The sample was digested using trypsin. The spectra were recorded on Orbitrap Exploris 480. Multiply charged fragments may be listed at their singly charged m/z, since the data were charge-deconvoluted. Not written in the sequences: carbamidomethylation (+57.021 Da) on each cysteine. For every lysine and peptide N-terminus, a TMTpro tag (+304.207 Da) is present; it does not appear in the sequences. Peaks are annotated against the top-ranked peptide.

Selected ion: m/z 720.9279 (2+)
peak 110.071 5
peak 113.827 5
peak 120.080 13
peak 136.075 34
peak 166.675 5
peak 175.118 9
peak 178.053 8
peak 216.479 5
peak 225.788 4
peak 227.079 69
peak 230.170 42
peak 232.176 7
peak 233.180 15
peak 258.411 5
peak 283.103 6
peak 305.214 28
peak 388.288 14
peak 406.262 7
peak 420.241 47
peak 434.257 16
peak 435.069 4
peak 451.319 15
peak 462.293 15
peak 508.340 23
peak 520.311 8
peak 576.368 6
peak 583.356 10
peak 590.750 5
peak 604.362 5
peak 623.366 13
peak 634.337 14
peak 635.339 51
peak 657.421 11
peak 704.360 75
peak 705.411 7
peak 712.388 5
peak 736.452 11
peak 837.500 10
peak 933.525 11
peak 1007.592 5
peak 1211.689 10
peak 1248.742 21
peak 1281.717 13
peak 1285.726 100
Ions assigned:
| m/z | ion |
|---|---|
| 305.214 | intact tag |
| 406.262 | a1 |
| 434.257 | b1 |
| 451.319 | y1 |
| 508.340 | y2 |
| 576.368 | a3 |
| 604.362 | b3 |
| 623.366 | y3 |
| 705.411 | b4 |
| 736.452 | y4 |
| 837.500 | y5 |
| 933.525 | b6 |
Best hit: EGLTIDGK
Probability: 99%
Mods: only the fixed ones
Mass error: -4.7 ppm
Share of listed intensity explained: 19%
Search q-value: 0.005